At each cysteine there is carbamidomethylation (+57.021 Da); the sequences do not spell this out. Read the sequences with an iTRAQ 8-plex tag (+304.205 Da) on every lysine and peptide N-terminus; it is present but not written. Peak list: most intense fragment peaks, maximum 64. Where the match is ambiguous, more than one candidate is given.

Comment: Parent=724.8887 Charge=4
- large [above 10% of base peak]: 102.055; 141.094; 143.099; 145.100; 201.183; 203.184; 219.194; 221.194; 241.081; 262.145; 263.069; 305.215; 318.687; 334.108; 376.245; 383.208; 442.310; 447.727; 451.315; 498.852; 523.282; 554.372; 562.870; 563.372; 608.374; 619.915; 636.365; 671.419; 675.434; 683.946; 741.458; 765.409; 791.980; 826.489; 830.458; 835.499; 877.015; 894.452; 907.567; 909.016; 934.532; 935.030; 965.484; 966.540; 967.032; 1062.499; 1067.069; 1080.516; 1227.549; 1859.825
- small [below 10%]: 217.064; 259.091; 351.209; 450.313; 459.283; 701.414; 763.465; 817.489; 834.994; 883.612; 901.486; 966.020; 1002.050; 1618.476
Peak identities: 451.315: y1+, 883.612: y2+, 442.310: y2++, 498.852: y3++, 563.372: y4++, 619.915: y5++, 683.946: y6++, 741.458: y7++, 791.980: y8++, 835.499: y9++, 909.016: y10++, 1002.050: y12++, 376.245: b1+, 523.282: b2+, 636.365: b3+, 765.409: b4+, 894.452: b5+, 965.484: b6+, 1080.516: b7+, 1227.549: b8+, 554.372: y4-H2O++, 675.434: y6-NH3++, 826.489: y9-H2O++, 877.015: y10-CH4SO++, 459.283: b2-CH4SO+, 701.414: b4-CH4SO+, 830.458: b5-CH4SO+, 901.486: b6-CH4SO+, 1062.499: b7-H2O+, 608.374: a3+, 241.081: int(EE-H2O), 259.091: int(EE), 263.069: int(DM[Oxidation]), 334.108: int(ADM[Oxidation]), 102.055: imm(E), 305.215: intact tag
Proposed peptide: AM[Oxidation]IEEADM[Oxidation]STDQLEIKK
Match confidence: very high
Modified residues: oxidation on M2 and oxidation on M8 | Molecular formula: C102[13C]21H210N29[15N]3O42S2 | Calculated monoisotopic mass: 2895.5337 Da | Explained intensity: 70% | Backbone bonds with an ion: 16 of 16 | Observed mass: 2895.526 Da

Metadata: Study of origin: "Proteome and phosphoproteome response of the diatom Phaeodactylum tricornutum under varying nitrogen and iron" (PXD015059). This sample is of Phaeodactylum tricornutum origin. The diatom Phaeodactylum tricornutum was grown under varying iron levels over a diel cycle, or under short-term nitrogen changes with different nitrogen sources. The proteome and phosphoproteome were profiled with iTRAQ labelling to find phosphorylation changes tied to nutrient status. Sample conditions: material: cells; fraction: fraction 4. Data acquired on LTQ Orbitrap Velos.